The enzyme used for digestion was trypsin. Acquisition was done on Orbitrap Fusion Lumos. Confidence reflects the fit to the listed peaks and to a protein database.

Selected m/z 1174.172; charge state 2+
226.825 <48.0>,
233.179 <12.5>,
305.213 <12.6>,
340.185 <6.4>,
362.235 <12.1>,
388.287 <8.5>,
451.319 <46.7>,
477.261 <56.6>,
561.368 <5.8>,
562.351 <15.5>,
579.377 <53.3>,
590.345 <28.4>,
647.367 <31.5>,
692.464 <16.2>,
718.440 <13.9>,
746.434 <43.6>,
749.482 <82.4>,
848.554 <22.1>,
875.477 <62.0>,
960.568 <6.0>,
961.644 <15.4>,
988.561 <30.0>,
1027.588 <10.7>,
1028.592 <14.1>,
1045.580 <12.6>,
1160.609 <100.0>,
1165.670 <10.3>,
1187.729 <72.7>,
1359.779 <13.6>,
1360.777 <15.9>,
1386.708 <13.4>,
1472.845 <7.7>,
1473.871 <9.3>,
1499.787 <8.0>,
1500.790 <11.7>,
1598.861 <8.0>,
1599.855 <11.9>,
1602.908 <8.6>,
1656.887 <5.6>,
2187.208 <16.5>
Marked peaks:
* 1160.609 = b9
* 749.482 = y4
* 1187.729 = y8
* 875.477 = b6
* 477.261 = b2
* 579.377 = y2
* 451.319 = y1
* 746.434 = b5
* 647.367 = b4
* 988.561 = b7
* 590.345 = b3
* 848.554 = y5
* 692.464 = y3
* 1360.777 = y10 isotope
* 562.351 = a3
* 718.440 = a5
* 1359.779 = y10
* 1386.708 = b11
* 305.213 = whole tag
* 1045.580 = b8
* 362.235 = b1
* 1599.855 = b13 isotope
* 1500.790 = b12 isotope
* 1598.861 = b13
* 1499.787 = b12
* 340.185 = internal PEL
* 960.568 = a7
* 561.368 = y2-H2O
Putative IDs:
#1 [+304.2071]-GDLGVEIGDPELVGIQK[+304.2071] | confident
Modifications: a TMTpro tag on the N-terminus and a TMTpro tag on K17; Molecular formula: C92[13C]14H177N21[15N]4O33; Intensity explained: 83%; Bonds covered: 15 of 16; Neutral mass: 2346.329 Da